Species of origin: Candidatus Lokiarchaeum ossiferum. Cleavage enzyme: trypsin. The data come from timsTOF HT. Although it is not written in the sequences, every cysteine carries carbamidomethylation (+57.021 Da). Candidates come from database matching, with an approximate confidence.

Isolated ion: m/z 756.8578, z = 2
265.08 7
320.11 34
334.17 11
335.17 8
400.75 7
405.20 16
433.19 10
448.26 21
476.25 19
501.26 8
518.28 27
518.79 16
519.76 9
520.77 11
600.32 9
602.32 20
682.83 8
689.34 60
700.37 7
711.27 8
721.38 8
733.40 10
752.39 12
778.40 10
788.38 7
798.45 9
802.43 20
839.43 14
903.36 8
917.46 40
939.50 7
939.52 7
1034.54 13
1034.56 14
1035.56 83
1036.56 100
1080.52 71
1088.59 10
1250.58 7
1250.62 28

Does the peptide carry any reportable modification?
No modifications to list.

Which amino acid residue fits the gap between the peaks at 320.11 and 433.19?
Spacing 113.08 -> leucine or isoleucine (L/I), residue mass 113.08.

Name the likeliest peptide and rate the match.
MMGIYDLSPTQEK (confidence 99%)

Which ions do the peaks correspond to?
y5 602.32, y6 689.34, y7 802.43, y8 917.46, y9 1080.52, y11 1250.62, b3 320.11, b4 433.19, b6 711.27, y12-NH3++ 682.83, a4 405.20, internal GIY 334.17